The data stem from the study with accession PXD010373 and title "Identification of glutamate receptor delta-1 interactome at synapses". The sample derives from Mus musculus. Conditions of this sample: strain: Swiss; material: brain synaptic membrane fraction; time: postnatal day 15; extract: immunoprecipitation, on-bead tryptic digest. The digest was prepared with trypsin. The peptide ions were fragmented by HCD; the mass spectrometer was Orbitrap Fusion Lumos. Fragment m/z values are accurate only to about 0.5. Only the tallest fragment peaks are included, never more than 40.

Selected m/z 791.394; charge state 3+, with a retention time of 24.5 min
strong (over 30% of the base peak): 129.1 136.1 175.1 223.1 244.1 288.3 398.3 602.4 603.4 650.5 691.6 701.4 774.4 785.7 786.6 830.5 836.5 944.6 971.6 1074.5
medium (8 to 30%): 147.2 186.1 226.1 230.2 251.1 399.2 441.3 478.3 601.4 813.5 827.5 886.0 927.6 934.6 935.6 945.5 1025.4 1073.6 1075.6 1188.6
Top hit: LQRPKEESSEDENEVSNILR
Match confidence: 99%
Other possibilities: none close
PTMs: none
Formula: C97H162N30O39
Calculated monoisotopic mass: 2371.1615 Da
Explained intensity: 56%
Source protein: OTU domain-containing protein 4 (Otud4, B2RRE7)
Taxon: Mus musculus
Assignments: 175.1 (y1), 288.3 (y2), 602.4 (y5), 701.4 (y6), 830.5 (y7), 944.6 (y8), 1073.6 (y9), 1188.6 (y10), 398.3 (b3), 441.3 (b7(2+)), 650.5 (b11(2+)), 836.5 (b14(2+)), 886.0 (b15(2+)), 813.5 (y7-NH3), 478.3 (b4-NH3), 827.5 (b14-H2O(2+)), 785.7 (parent-H2O(3+)), 603.4 (y5 iso1), 945.5 (y8 iso1)